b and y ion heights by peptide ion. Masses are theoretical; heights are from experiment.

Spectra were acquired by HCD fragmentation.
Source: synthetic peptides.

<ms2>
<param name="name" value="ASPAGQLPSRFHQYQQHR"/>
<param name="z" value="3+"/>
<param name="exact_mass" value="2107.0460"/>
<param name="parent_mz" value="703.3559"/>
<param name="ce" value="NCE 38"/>
<MZ>159.076 175.119 256.129 312.178 327.166 366.183 440.236 498.742 568.295 625.325 625.330 650.326 693.842 731.358 742.369 798.911 859.417 862.940 891.451 926.969 975.496 996.476 1143.544</MZ>
<h>8 48 6 9 2 1 5 2 7 2 2 2 4 17 100 36 15 17 92 83 23 10 9</h>
<assignment>"b2" "y1" "b3" "y2" "b4" "y5²⁺" "y3" "y7²⁺" "y4" "b12²⁺" "b7" "y9²⁺" "y10²⁺" "y5" "y11²⁺" "y12²⁺" "y6" "y13²⁺" "y14²⁺" "y15²⁺" "y16²⁺" "y7" "y8"</assignment>
</ms2>

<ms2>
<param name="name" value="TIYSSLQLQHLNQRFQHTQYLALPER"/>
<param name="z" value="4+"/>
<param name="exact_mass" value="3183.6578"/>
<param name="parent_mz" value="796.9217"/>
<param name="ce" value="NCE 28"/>
<MZ>175.119 215.139 378.202 401.214 465.234 514.298 585.336 698.420 717.712 760.398 775.401 793.409 798.093 840.779 861.483 878.474 907.484 936.495 950.992 979.516 989.541 990.849 1007.534 1048.045 1076.064 1140.093</MZ>
<h>5 49 6 7 2 3 9 4 2 3 4 3 17 6 6 10 15 38 4 6 2 100 5 2 6 4</h>
<assignment>"y1" "b2" "b3" "y3" "b4" "y4" "y5" "y6" "y17³⁺" "y18³⁺" "b19³⁺" "b7" "y19³⁺" "y20³⁺" "y7" "y21³⁺" "y22³⁺" "y23³⁺" "y15²⁺" "b16²⁺" "y8" "y24³⁺" "y16²⁺" "b17²⁺" "y17²⁺" "y18²⁺"</assignment>
</ms2>

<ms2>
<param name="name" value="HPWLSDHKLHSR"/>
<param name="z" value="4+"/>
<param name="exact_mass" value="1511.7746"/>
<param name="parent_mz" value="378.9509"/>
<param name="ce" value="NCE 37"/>
<MZ>175.119 200.109 235.119 256.651 259.821 262.151 320.698 327.174 372.198 389.228 399.210 421.198 446.741 459.246 490.257 501.251 512.294 534.282 546.799 639.839 640.389 736.341 777.448 892.475 979.507 1092.591</MZ>
<h>37 9 69 1 12 49 5 1 1 36 58 25 3 1 8 1 100 4 4 1 60 1 12 3 7 2</h>
<assignment>"y1" "y3²⁺" "b2" "y4²⁺" "y6³⁺" "y2" "y5²⁺" "y8³⁺" "b9³⁺" "y6²⁺" "y3" "b3" "y7²⁺" "y11³⁺" "y8²⁺" "b8²⁺" "y4" "b4" "y9²⁺" "y10²⁺" "y5" "b6" "y6" "y7" "y8" "y9"</assignment>
</ms2>

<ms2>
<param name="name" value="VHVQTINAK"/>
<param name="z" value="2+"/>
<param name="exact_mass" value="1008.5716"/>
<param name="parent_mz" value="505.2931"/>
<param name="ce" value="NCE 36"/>
<MZ>147.113 218.150 237.135 332.193 336.203 445.277 455.759 464.262 546.325 565.309 674.383 678.393 773.452 910.510</MZ>
<h>16 12 100 26 20 8 33 4 15 6 19 2 33 1</h>
<assignment>"y1" "y2" "b2" "y3" "b3" "y4" "y8²⁺" "b4" "y5" "b5" "y6" "b6" "y7" "y8"</assignment>
</ms2>

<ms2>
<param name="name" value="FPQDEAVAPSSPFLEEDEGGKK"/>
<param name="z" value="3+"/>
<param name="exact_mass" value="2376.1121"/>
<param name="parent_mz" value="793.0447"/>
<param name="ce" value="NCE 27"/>
<MZ>147.113 245.128 275.208 332.229 373.187 381.685 389.251 446.206 488.214 502.748 518.293 576.283 617.257 624.809 633.320 668.325 688.294 760.367 762.363 787.362 795.886 845.420 858.399 880.939 891.405 945.460 1002.973 1004.490 1042.484 1067.003 1129.516 1151.558 1248.611 1335.643 1373.637 1422.675 1519.728 1590.765</MZ>
<h>7 21 3 2 5 1 7 3 8 10 14 3 8 100 11 24 18 70 24 55 34 10 68 6 45 5 6 35 6 7 17 16 43 6 6 5 11 2</h>
<assignment>"y1" "b2" "y2" "y3" "b3" "y7²⁺" "y4" "y8²⁺" "b4" "y9²⁺" "y5" "y10²⁺" "b5" "y11²⁺" "y6" "y12²⁺" "b6" "y14²⁺" "y7" "b7" "y15²⁺" "y16²⁺" "b8" "y17²⁺" "y8" "y18²⁺" "y19²⁺" "y9" "b10" "y20²⁺" "b11" "y10" "y11" "y12" "b13" "y13" "y14" "y15"</assignment>
</ms2>

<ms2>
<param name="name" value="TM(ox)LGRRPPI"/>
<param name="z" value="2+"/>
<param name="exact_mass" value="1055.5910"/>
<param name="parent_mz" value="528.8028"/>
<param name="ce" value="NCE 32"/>
<MZ>229.155 249.090 326.207 348.219 366.203 404.761 463.255 482.309 731.398</MZ>
<h>29 35 100 6 14 23 8 16 22</h>
<assignment>"y2" "b2" "y3" "y6²⁺" "b6²⁺" "y7²⁺" "b8²⁺" "y4" "b6"</assignment>
</ms2>